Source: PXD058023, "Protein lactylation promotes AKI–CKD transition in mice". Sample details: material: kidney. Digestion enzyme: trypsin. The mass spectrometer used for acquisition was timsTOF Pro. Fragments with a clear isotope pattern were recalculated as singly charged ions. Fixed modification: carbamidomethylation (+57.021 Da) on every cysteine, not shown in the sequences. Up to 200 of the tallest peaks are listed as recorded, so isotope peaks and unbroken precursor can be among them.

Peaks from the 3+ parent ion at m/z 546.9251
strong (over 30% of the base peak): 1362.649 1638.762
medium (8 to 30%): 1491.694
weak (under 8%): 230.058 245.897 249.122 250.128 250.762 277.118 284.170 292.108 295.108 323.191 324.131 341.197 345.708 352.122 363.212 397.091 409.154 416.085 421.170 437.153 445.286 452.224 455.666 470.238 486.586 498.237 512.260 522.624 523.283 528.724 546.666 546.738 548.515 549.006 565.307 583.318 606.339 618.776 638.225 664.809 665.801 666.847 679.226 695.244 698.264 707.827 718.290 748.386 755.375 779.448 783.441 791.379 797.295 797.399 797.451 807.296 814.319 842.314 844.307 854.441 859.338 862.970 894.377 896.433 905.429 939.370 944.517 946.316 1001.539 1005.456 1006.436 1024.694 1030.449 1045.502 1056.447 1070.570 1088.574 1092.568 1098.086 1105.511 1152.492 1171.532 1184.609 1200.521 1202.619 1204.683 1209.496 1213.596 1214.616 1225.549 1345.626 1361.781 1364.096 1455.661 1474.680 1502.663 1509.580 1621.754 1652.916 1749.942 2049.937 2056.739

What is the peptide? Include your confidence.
{"FECNSGFK[hydroxyisobutyryl]IEGHK": "fairly confident"}

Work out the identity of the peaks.
1638.762 (parent), 1362.649 (y11), 1491.694 (y12), 1202.619 (y10), 1345.626 (y11-NH3), 583.318 (y5), 797.451 (y6), 277.118 (b2), 470.238 (y4), 1088.574 (y9), 528.724 (b8^2+), 437.153 (b3), 1184.609 (y10-H2O), 638.225 (b5), 1001.539 (y8), 842.314 (b7), 249.122 (a2), 565.307 (y5-H2O), 695.244 (b6), 1056.447 (b8), 779.448 (y6-H2O), 944.517 (y7), 814.319 (a7), 452.224 (y4-H2O), 284.170 (y2), 341.197 (y3), 250.128 (a2 13C), 409.154 (a3), 1070.570 (y9-H2O), 324.131 (int EGH), 1152.492 (b9-NH3)

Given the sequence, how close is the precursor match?
The m/z should be 546.9242 in theory, so the error is +1.6 ppm.

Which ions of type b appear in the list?
b2, b3, b5, b6, b7 and b8.

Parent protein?
Complement factor H (Cfh, P06909), residues 176 to 188.